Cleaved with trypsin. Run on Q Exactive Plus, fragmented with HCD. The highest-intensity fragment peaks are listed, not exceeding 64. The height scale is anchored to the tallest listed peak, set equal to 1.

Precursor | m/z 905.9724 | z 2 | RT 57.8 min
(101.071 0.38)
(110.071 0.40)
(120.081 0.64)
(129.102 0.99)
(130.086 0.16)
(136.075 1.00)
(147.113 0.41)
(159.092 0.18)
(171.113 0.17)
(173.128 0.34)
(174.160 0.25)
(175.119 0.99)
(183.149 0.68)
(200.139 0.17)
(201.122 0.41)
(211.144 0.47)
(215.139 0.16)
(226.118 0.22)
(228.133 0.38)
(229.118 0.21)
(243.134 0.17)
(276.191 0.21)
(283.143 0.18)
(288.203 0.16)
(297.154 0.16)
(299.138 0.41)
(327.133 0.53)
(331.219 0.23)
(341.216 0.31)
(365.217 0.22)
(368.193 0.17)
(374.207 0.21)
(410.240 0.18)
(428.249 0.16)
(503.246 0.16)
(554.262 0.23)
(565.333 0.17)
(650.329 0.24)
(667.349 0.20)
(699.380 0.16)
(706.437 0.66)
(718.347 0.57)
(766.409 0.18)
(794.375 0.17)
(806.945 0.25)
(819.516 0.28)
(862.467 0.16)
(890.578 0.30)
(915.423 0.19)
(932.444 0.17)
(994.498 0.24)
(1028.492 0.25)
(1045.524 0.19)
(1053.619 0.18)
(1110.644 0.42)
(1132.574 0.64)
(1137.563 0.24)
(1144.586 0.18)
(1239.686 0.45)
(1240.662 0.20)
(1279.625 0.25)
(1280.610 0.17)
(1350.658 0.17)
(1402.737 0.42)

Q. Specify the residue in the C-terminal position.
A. Arginine (R)

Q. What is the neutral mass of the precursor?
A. A neutral mass of 1809.930 Da follows from (m/z − 1.00728) × 2.

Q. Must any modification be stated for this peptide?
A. Nope.

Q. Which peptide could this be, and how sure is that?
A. {"YYLNLVLIDDEERR": "confident"}

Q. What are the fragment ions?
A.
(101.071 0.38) [?]
(110.071 0.40) [?]
(120.081 0.64) [?]
(129.102 0.99) [?]
(130.086 0.16) [?]
(136.075 1.00) [Y immonium]
(147.113 0.41) [?]
(159.092 0.18) [?]
(171.113 0.17) [?]
(173.128 0.34) [?]
(174.160 0.25) [?]
(175.119 0.99) [y1]
(183.149 0.68) [?]
(200.139 0.17) [?]
(201.122 0.41) [?]
(211.144 0.47) [?]
(215.139 0.16) [?]
(226.118 0.22) [?]
(228.133 0.38) [?]
(229.118 0.21) [?]
(243.134 0.17) [?]
(276.191 0.21) [?]
(283.143 0.18) [?]
(288.203 0.16) [?]
(297.154 0.16) [?]
(299.138 0.41) [a2]
(327.133 0.53) [b2]
(331.219 0.23) [y2]
(341.216 0.31) [int(LNL)]
(365.217 0.22) [?]
(368.193 0.17) [?]
(374.207 0.21) [?]
(410.240 0.18) [?]
(428.249 0.16) [?]
(503.246 0.16) [?]
(554.262 0.23) [b4]
(565.333 0.17) [?]
(650.329 0.24) [b5-NH3]
(667.349 0.20) [b5]
(699.380 0.16) [?]
(706.437 0.66) [?]
(718.347 0.57) [?]
(766.409 0.18) [b6]
(794.375 0.17) [?]
(806.945 0.25) [?]
(819.516 0.28) [?]
(862.467 0.16) [b7-NH3]
(890.578 0.30) [?]
(915.423 0.19) [y7-NH3]
(932.444 0.17) [y7]
(994.498 0.24) [?]
(1028.492 0.25) [y8-NH3]
(1045.524 0.19) [y8]
(1053.619 0.18) [?]
(1110.644 0.42) [?]
(1132.574 0.64) [?]
(1137.563 0.24) [?]
(1144.586 0.18) [y9]
(1239.686 0.45) [y10-H2O]
(1240.662 0.20) [y10-NH3]
(1279.625 0.25) [?]
(1280.610 0.17) [?]
(1350.658 0.17) [?]
(1402.737 0.42) [?]